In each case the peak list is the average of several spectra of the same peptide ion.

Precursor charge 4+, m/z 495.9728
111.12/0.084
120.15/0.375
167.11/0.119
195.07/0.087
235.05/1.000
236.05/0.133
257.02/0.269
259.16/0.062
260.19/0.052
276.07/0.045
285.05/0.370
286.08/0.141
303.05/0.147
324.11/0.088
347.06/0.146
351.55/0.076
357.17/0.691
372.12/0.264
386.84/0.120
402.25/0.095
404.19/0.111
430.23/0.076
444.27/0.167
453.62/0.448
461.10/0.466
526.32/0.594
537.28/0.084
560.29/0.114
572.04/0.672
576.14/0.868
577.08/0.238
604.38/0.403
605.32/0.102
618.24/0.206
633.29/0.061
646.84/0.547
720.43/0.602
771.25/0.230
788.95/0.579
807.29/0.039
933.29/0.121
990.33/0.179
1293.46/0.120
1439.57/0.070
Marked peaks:
imm. F 120.15
y7++ 357.17
b8++ 402.25
y5 461.10
y16+++ 526.32
y11-H2O++ 537.28
y17+++ 572.04
y6 576.14
y6 isotope 577.08
y18+++ 604.38
y13++ 618.24
y14++ 646.84
y15++ 720.43
y16++ 788.95
y9 933.29
y10 990.33
y15 1439.57
Leading candidate: VAPHHFGGSTGYGHDDGGGR - 0.99
Modified residues: none; Molecular formula: C84H117N29O28; Share of listed intensity explained: 59%; Bond coverage: 12 of 19; Order not fixed by the main ion series: V1-A2, S9-T10, Y12-G13, D16-R20

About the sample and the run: Organism(s): Zea mays. Fragmented using HCD. The fragment scans are low resolution (about ±0.5 m/z).